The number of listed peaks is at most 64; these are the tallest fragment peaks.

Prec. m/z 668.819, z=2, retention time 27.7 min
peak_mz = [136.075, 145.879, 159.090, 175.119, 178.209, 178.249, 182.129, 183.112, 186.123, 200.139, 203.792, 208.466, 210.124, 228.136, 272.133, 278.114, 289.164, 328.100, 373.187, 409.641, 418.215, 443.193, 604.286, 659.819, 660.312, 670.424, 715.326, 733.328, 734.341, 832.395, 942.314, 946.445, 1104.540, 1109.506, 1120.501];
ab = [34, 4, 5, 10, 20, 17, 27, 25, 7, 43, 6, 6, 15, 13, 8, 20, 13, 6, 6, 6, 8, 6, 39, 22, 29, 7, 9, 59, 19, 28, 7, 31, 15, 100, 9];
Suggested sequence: QVYNVEWENR (very strong, 99%)
Modifications: none
Chemical formula: C59H85N17O19
Calculated mass: 1335.6208 Da
Share of listed intensity explained: 71%
Observed mass: 1335.623 Da
Ions assigned: imm. Y 136.08, imm. W 159.09, y(1) 175.12, a(2) 200.14, b(2)-18 210.12, b(2) 228.14, y(2)-17 272.13, int(YN) 278.11, y(2) 289.16, b(3)-18 373.19, y(4) 604.29, precursor-18^2+ 659.82, precursor-17^2+ 660.31, y(5)-18 715.33, y(5) 733.33, y(6) 832.40, y(7) 946.45, y(8) 1109.51

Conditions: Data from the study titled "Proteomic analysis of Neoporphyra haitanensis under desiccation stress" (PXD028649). Organism: Pyropia haitanensis. Recorded for this sample: material: thalli; treatment: hydrated (control). The sample was digested using trypsin. The mass spectrometer used was Orbitrap Fusion Lumos, with HCD as the fragmentation method.